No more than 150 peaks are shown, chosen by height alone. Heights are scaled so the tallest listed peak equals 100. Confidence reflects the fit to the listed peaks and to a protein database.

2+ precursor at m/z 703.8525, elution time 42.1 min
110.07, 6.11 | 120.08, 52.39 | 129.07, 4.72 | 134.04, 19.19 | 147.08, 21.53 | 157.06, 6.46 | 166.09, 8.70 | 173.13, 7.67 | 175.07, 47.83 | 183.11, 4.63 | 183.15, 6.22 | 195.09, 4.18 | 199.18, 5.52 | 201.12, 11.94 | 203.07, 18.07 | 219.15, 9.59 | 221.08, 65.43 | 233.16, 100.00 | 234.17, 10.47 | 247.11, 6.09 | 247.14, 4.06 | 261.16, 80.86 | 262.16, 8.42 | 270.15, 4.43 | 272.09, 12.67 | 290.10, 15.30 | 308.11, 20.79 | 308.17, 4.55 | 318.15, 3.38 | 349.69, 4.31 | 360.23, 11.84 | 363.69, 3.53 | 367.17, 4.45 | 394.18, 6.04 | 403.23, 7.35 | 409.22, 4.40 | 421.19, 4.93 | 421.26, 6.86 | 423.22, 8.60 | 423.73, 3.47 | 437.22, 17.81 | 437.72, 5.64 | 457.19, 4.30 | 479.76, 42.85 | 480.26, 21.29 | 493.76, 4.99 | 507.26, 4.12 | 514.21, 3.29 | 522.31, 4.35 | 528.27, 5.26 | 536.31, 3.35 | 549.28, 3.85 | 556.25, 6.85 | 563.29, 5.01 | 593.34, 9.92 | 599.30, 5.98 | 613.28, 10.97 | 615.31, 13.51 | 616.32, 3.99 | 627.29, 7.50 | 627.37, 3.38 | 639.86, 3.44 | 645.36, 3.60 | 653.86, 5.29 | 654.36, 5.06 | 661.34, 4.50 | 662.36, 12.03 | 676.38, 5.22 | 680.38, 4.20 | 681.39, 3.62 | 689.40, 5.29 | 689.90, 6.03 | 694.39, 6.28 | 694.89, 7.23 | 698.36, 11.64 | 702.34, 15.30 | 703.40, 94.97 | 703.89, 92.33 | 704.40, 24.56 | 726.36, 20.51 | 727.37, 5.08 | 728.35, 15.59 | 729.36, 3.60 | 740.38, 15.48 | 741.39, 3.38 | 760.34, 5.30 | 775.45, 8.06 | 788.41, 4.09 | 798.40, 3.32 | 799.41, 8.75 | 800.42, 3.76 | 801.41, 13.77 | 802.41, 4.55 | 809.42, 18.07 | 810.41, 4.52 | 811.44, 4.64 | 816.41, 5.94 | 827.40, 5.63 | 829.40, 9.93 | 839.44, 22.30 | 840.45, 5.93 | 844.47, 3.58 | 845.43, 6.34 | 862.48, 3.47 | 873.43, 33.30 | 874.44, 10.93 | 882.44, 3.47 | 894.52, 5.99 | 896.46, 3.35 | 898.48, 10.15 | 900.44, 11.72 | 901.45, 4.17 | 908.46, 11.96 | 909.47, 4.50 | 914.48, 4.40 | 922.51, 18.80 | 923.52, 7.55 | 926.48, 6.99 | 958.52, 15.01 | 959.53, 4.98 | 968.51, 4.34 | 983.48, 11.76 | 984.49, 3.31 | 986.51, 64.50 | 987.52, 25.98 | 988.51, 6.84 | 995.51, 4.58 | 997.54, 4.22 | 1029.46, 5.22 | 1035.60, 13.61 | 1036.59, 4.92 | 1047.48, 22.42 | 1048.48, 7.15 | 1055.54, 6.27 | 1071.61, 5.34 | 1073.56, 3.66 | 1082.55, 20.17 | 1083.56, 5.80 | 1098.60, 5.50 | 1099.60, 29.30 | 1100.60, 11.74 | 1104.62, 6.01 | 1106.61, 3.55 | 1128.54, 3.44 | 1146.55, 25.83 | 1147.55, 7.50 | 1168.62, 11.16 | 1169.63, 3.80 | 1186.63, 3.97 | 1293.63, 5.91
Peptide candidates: {"IFVM[+15.9949]ATHGLLSSD": "99%"}
Modified residues: oxidation on M4; Molecular formula: C62H99N15O20S; Theoretical neutral mass: 1405.6912 Da; Precursor mass error: -0.5 ppm; Share of listed intensity explained: 57%; Bond coverage: 11 of 12; Source protein: Phosphoribosyl pyrophosphate synthase-associated protein 2 (PRPSAP2, O60256); Residues: 293-305; Organism: Homo sapiens
Annotation: 110.07 immonium H, 120.08 immonium F, 134.04 y1+, 147.08 internal-SS-CO, 157.06 internal-SS-H2O, 173.13 internal-LS-CO, 175.07 internal-SS, 183.11 internal-LS-H2O, 195.09 internal-HG, 201.12 internal-LS, 203.07 y2-H2O+, 219.15 internal-FV-CO, 221.08 y2+, 233.16 a2+, 234.17 a2+ 13C, 247.11 internal-VM[+15.9949], 247.14 internal-FV, 261.16 b2+, 262.16 b2+ 13C, 290.10 y3-H2O+, 308.11 y3+, 318.15 internal-VM[+15.9949]A, 360.23 b3+, 367.17 internal-ATHG, 394.18 internal-FVM[+15.9949], 409.22 internal-THGL, 421.19 y4+, 421.26 internal-HGLL, 437.22 b8++, 437.72 b8++ 13C, 457.19 internal-M[+15.9949]ATH, 493.76 b9++, 507.26 b4+, 661.34 b6-H2O+, 728.35 y7+, 729.36 y7+ 13C, 788.41 a7+, 798.40 b7-H2O+, 816.41 b7+, 829.40 y8+, 845.43 a8+, 873.43 b8+, 874.44 b8+ 13C, 882.44 y9-H2O+, 900.44 y9+, 901.45 y9+ 13C, 922.51 b9-CH4SO+, 923.52 b9-CH4SO+ 13C, 958.52 a9+, 959.53 a9+ 13C, 968.51 b9-H2O+, 983.48 y10-CH4SO+, 986.51 b9+, 987.52 b9+ 13C, 988.51 b9+ 13C2, 1029.46 y10-H2O+, 1035.60 b10-CH4SO+, 1036.59 b10-CH4SO+ 13C, 1047.48 y10+, 1048.48 y10+ 13C, 1082.55 y11-CH4SO+, 1083.56 y11-CH4SO+ 13C, 1099.60 b10+, 1100.60 b10+ 13C, 1128.54 y11-H2O+, 1146.55 y11+, 1147.55 y11+ 13C, 1168.62 b11-H2O+, 1186.63 b11+

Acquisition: Species of origin: Homo sapiens. Fragmentation was done with HCD.